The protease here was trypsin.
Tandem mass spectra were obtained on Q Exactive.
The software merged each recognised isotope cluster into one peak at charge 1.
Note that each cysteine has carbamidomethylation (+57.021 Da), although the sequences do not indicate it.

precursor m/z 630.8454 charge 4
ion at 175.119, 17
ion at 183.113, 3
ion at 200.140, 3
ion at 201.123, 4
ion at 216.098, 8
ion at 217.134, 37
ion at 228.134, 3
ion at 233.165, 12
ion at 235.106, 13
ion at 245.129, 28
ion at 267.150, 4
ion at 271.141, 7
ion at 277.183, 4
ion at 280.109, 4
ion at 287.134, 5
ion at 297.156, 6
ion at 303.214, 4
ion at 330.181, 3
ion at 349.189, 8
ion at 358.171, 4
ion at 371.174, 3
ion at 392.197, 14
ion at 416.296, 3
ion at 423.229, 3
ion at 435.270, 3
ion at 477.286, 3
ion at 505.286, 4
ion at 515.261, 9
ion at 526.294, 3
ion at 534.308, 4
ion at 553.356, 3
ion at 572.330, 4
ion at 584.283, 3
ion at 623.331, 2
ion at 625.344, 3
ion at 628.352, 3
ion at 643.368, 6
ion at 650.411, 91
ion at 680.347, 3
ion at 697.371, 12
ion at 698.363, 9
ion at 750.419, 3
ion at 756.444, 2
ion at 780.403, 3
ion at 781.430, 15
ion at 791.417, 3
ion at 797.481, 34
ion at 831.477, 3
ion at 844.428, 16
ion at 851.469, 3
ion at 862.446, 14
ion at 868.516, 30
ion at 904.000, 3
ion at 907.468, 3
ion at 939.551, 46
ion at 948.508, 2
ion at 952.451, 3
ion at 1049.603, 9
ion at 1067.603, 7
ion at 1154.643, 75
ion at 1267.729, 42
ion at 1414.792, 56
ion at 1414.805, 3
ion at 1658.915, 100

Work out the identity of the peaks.
ion	m/z
y1+	175.119
LS-H2O internal	183.113
y3-NH3++	200.140
LS internal	201.123
SQ internal	216.098
a2+	217.134
NL internal	228.134
SF internal	235.106
b2+	245.129
GVN internal	271.141
y4++	277.183
SQA internal	287.134
y2+	303.214
SQAA internal	358.171
FPF internal	392.197
y3+	416.296
b5+	515.261
y9++	534.308
y4+	553.356
b6+	628.352
y5+	650.411
b7-H2O+	697.371
b7-NH3+	698.363
y13++	781.430
y6+	797.481
b8-H2O+	844.428
b8+	862.446
y7+	868.516
y8+	939.551
y9+	1067.603
y10+	1154.643
y11+	1267.729
y12+	1414.792
y14+	1658.915

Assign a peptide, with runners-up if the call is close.
LMGVNLSFPFFLSQAAFPHLKR (almost certain)

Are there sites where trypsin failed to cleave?
n = 1; after K21.

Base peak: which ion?
At m/z 1658.915 the ion is y14+, which denotes the last 14 residues (PFFLSQAAFPHLKR), charge 1+.

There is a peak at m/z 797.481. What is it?
Assignment for m/z 797.481: y6+, i.e. the last 6 residues (FPHLKR), charge 1+.

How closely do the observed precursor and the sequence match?
m/z (calc) = 630.8451; error = +0.5 ppm.